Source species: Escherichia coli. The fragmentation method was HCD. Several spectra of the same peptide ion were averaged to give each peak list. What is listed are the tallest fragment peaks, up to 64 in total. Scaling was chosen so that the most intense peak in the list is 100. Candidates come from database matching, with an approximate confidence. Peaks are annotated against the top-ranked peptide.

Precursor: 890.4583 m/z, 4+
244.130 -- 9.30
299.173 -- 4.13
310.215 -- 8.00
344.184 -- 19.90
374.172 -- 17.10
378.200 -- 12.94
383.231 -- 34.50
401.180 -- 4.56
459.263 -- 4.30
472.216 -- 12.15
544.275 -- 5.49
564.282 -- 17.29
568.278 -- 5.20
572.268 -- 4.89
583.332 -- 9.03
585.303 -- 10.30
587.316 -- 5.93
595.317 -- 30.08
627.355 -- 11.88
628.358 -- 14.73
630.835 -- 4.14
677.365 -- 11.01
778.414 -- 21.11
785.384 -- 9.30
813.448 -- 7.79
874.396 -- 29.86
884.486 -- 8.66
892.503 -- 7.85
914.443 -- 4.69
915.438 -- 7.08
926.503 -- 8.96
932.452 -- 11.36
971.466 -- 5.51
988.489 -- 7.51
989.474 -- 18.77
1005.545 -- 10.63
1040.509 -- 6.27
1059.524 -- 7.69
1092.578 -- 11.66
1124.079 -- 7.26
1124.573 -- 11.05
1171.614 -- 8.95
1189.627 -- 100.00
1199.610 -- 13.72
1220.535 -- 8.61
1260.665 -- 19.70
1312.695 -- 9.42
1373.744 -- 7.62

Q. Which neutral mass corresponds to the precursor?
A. First m/z − 1.00728, then × 4: 3557.804 Da.

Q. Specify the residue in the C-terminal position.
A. K = lysine.

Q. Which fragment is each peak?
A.
378.200	y4
564.282	y5
677.365	y6
778.414	y7
1005.545	y9
1092.578	y10
1189.627	y11
595.317	y11 2+
1260.665	y12
630.835	y12 2+
1373.744	y13
1124.079	y22 2+
401.180	b4
472.216	b5
585.303	b6
785.384	b8
932.452	b9
989.474	b10
1199.610	b12
1312.695	b13
1171.614	y11-H2O
568.278	b6-NH3
914.443	b9-H2O
971.466	b10-H2O
299.173	NAI internal
374.172	PEF internal
544.275	PEFLG internal
1124.573	y22 2+ M+1

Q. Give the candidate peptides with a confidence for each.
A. ASQNAIEAFGPLLPEFLGGSADLAPSNLTLWSGSK - very high, 99%

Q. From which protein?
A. Transketolase 1 (tktA, P27302), residues 360 to 394.

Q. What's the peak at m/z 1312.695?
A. The m/z 1312.695 peak is b13, meaning the first 13 residues (ASQNAIEAFGPLL), charge 1+.

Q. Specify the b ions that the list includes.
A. b4, b5, b6, b8, b9, b10, b12 and b13.

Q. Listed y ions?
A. y4, y5, y6, y7, y9, y10, y11, y12, y13 and y22.